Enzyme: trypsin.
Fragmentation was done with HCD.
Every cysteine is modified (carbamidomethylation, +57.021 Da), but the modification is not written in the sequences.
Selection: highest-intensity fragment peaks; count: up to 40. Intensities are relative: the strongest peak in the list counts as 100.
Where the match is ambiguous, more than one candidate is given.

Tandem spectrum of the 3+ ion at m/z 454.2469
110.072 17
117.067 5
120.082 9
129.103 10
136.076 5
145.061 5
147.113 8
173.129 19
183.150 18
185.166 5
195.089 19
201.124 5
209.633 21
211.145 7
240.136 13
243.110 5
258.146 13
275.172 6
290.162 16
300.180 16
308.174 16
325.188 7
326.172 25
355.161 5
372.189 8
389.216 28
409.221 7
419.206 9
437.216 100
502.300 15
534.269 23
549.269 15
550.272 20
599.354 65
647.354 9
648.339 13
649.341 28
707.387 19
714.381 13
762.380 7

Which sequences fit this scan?
1. HGLEPLDPINQK | 99%

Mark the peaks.
m/z 437.22: b4
m/z 599.35: y5
m/z 389.22: y3
m/z 326.17: internal PLD
m/z 534.27: b5
m/z 195.09: b2
m/z 183.15: internal PL-CO
m/z 110.07: imm(H)
m/z 300.18: y5^2
m/z 308.17: b3
m/z 290.16: b3-H2O
m/z 502.30: y4
m/z 714.38: y6
m/z 258.15: y2-NH3
m/z 129.10: y1-H2O
m/z 647.35: b6
m/z 419.21: b4-H2O
m/z 372.19: y3-NH3
m/z 147.11: y1
m/z 211.15: internal PL
m/z 325.19: internal PIN
m/z 762.38: b7
m/z 409.22: a4
m/z 275.17: y2
m/z 243.11: internal NQ